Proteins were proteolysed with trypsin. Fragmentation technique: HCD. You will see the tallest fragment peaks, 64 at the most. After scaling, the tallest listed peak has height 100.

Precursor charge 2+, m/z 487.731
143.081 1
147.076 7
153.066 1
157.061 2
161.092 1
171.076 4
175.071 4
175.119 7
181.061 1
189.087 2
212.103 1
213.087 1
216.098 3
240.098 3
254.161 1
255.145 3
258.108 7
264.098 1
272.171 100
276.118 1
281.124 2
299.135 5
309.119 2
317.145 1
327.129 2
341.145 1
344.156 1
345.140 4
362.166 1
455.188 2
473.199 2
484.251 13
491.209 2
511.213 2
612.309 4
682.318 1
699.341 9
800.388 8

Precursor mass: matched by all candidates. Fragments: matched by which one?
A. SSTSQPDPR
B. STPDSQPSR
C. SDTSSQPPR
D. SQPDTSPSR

A, SSTSQPDPR. Matching the b and y ions to the spectrum gives 9 for A, 2 for B, 2 for C and 2 for D.

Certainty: very strong
Peaks accounted for: a2 (147.076), b2-H2O (157.061), internal-ST-CO (161.092), internal-ST-H2O (171.076), b2 (175.071), y1 (175.119), internal-ST (189.087), internal-PD (213.087), internal-SQ (216.098), y2-H2O (254.161), y2-NH3 (255.145), b3-H2O (258.108), y2 (272.171), b3 (276.118), internal-TSQ-H2O (299.135), internal-TSQ (317.145), internal-QPD (341.145), b4-H2O (345.140), b5-H2O (473.199), y4 (484.251), b5 (491.209), y5 (612.309), y6-NH3 (682.318), y6 (699.341), y7 (800.388)